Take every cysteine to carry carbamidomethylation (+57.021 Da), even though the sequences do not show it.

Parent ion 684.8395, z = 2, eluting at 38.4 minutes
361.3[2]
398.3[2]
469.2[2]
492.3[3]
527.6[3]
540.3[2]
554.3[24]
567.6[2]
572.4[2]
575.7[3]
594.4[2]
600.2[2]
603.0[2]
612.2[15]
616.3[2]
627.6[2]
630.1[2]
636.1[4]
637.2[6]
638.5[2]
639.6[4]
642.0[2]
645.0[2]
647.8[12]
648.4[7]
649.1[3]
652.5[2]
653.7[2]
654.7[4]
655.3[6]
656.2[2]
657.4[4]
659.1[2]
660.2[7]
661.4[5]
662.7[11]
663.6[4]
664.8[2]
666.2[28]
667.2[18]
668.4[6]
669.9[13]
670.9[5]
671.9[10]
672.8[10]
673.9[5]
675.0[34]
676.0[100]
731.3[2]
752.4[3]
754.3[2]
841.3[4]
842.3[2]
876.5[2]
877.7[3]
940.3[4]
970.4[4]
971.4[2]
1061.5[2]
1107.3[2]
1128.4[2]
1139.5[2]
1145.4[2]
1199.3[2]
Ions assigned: 361.3 = y_3, 637.2 = y_5, 752.4 = y_6, 1139.5 = y_10, 676.0 = precursor-H2O^2
Best match: QTAQGMDYLHAK[+6.0201] (70%)
Measured neutral mass: 1367.664 Da

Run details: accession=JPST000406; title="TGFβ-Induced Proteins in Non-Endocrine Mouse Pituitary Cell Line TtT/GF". The specimen is from Mus musculus. Sample conditions: strain: TtT/GF; material: cultured cells; silac mix: vehicle (light) and SB431542 TGFβ receptor I inhibitor (heavy); fraction: fraction 15. Proteolysis: trypsin. The experiment used LTQ Orbitrap as its mass spectrometer. Fragment tolerance: 0.5 m/z.